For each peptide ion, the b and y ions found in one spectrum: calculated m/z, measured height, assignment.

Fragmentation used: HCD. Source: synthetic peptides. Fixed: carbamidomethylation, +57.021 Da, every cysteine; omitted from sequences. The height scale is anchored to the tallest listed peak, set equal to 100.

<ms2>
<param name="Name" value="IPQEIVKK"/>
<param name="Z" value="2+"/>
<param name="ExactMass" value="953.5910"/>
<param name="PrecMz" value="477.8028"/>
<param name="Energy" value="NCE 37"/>
<mz>421.261 468.245 147.113 744.461 616.403 841.514 275.208 374.276 487.360 211.144 581.329 339.203 372.734 680.398 244.184</mz>
<intensity>100 50 31 24 24 23 21 13 10 6 3 2 1 1 1</intensity>
<label>"y7^2+" "b4" "y1" "y6" "y5" "y7" "y2" "y3" "y4" "b2" "b5" "b3" "y6^2+" "b6" "y4^2+"</label>
</ms2>

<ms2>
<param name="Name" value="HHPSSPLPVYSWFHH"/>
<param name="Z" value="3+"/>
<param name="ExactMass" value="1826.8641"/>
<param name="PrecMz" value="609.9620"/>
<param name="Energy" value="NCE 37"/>
<mz>275.125 156.077 756.379 546.242 876.379 293.136 713.315 1072.500 440.204 322.151 975.447 626.283 313.645 427.219</mz>
<intensity>100 41 29 24 16 15 12 12 11 9 8 6 4 4</intensity>
<label>"b2" "y1" "b7" "b5" "y6" "y2" "y5" "y8" "y3" "b6^2+" "y7" "y4" "y4^2+" "b8^2+"</label>
</ms2>

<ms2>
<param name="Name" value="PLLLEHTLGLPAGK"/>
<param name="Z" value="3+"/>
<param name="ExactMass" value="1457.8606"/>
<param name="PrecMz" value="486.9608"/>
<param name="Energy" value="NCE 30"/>
<mz>624.869 372.224 211.144 681.411 542.330 655.414 756.461 204.134 568.327 352.211 402.734 447.264 147.113 566.355 324.228 893.520 487.787 511.785 1022.563 275.171 974.567 459.276 485.308 703.414 1087.651 544.329 437.312 804.461 1135.647</mz>
<intensity>100 91 64 53 43 38 33 33 29 26 25 23 21 14 14 12 11 11 11 9 8 8 7 6 5 5 3 3 3</intensity>
<label>"y12^2+" "y4" "b2" "y13^2+" "y6" "y7" "y8" "y2" "y11^2+" "b6^2+" "b7^2+" "y9^2+" "y1" "b5" "b3" "y9" "b9^2+" "y10^2+" "y10" "y3" "b9" "b8^2+" "y5" "b6" "b10" "b10^2+" "b4" "b7" "y11"</label>
</ms2>

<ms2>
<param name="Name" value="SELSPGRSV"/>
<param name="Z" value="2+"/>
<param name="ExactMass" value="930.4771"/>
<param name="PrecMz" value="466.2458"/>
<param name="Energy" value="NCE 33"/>
<mz>515.294 602.326 217.082 715.410 258.150 330.166 418.241 417.198 301.666 361.219 844.452 205.118 118.086</mz>
<intensity>100 82 79 69 25 11 7 3 2 1 1 1 1</intensity>
<label>"y5" "y6" "b2" "y7" "y5^2+" "b3" "y4" "b4" "y6^2+" "y3" "y8" "y2" "y1"</label>
</ms2>

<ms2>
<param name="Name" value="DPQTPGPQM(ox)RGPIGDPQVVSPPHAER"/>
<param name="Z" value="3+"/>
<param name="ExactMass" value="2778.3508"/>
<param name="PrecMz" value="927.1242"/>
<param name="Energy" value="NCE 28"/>
<mz>1169.590 1216.643 793.395 442.193 892.464 706.363 894.920 341.146 608.825 991.532 175.119 609.310 213.087 1220.114 353.685 1092.553 1119.591 906.479 1448.695 1388.692</mz>
<intensity>100 91 46 44 39 35 31 26 23 20 19 18 15 11 9 9 9 8 8 7</intensity>
<label>"y22^2+" "y11" "y7" "b4" "y8" "y6" "b17^2+" "b3" "y11^2+" "y9" "y1" "y5" "b2" "y23^2+" "y6^2+" "y20^2+" "y10" "y17^2+" "b14" "y13"</label>
</ms2>

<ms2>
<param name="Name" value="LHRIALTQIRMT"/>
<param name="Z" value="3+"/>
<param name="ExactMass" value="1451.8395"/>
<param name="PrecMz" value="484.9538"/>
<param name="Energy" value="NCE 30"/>
<mz>296.190 670.385 520.291 648.350 749.397 591.373 601.856 120.066 352.732 704.457 403.256 467.263 251.150 862.482 667.398 375.202 260.671 805.504 407.251</mz>
<intensity>100 92 67 66 65 53 50 44 37 33 20 18 18 11 9 9 9 6 6</intensity>
<label>"b5^2+" "y11^2+" "y4" "y5" "y6" "b5" "y10^2+" "y1" "b6^2+" "b6" "b7^2+" "y8^2+" "b2" "y7" "b11^2+" "y6^2+" "b4^2+" "b7" "b3"</label>
</ms2>

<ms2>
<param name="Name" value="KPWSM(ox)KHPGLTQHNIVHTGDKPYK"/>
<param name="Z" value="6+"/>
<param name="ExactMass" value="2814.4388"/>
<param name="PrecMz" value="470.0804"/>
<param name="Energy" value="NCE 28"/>
<mz>470.249 473.243 404.714 591.307 636.341 553.612 469.912 407.229 635.671 603.320 522.777 456.231 147.113 808.420 204.118 640.334 707.372 226.155 704.870 774.397 584.313 354.190 624.330 546.618 579.319 310.176 499.266 704.364 268.166 315.831 427.225 533.269 270.145 945.479</mz>
<intensity>100 13 10 10 10 8 7 7 6 6 5 5 5 5 5 4 3 3 3 3 3 3 3 2 2 2 2 2 2 2 2 2 2 1</intensity>
<label>"y12^3+" "y8^2+" "y7^2+" "b15^3+" "y11^2+" "b14^3+" "b12^3+" "y3" "y17^3+" "y16^3+" "y9^2+" "b7^2+" "y1" "y7" "y3^2+" "b11^2+" "y6" "b2" "y12^2+" "b6" "y15^3+" "y6^2+" "b16^3+" "y14^3+" "y10^2+" "y2" "b4" "b12^2+" "y4^2+" "y8^3+" "b11^3+" "b9^2+" "y7^3+" "y8"</label>
</ms2>

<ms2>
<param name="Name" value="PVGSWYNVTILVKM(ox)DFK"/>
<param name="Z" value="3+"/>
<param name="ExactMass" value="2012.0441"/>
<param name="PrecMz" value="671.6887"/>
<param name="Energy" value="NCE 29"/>
<mz>908.969 294.181 197.128 896.491 1110.623 783.407 958.503 684.339 804.367 860.442 1009.575 903.436 743.902 690.325 836.942 254.150 147.113 341.182 556.244 880.458 527.261 1323.734 555.815 662.371 1209.691 1004.484 448.749 505.291 1117.568 409.208 392.207 1230.652 1486.797 605.349</mz>
<intensity>100 59 47 34 31 27 26 25 18 18 17 16 15 14 13 13 13 11 10 10 8 8 8 8 7 7 6 6 6 4 3 2 2 2</intensity>
<label>"y15^2+" "y2" "b2" "y7" "y9" "y6" "y16^2+" "y5" "b7" "b15^2+" "y8" "b8" "y12^2+" "b6" "y13^2+" "b3" "y1" "b4" "y4" "y14^2+" "b5" "y11" "y9^2+" "y11^2+" "y10" "b9" "y7^2+" "y8^2+" "b10" "y3" "y6^2+" "b11" "y12" "y10^2+"</label>
</ms2>